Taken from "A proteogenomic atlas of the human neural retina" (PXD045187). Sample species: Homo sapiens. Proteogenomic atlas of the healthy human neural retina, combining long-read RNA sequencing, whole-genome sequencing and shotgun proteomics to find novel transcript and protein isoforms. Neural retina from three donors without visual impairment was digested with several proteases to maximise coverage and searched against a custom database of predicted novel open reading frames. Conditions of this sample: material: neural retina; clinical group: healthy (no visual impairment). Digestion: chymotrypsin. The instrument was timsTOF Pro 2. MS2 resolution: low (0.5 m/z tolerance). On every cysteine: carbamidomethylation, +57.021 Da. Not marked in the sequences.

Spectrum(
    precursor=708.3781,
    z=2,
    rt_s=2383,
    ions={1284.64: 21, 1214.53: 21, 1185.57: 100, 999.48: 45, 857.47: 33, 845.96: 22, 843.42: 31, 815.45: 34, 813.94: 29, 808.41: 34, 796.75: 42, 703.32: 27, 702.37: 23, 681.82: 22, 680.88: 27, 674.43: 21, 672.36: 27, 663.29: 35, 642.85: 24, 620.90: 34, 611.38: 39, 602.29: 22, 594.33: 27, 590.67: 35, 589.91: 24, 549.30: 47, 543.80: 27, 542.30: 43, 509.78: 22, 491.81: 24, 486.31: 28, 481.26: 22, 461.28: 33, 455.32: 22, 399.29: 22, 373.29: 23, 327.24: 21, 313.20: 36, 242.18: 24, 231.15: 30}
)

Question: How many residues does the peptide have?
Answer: The peptide is 14 residues long.

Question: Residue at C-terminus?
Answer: L/I = leucine or isoleucine.

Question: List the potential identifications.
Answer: GALLQQGFDSPAVL - 99%

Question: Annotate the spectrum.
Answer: y2 (231.15), b3 (242.18), a4 (327.24), y4 (399.29), a5 (455.32), y5 (486.31), b6-NH3 (594.33), b6 (611.38), b8 (815.45), b10-H2O (999.48), b12 (1185.57), b13 (1284.64)

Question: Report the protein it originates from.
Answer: Isoform 2 of C-terminal-binding protein 2 (CTBP2, P56545-2), residues 308 to 321.

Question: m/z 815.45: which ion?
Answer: Identity of m/z 815.45: b8 - the first 8 residues (GALLQQGF), charge 1+.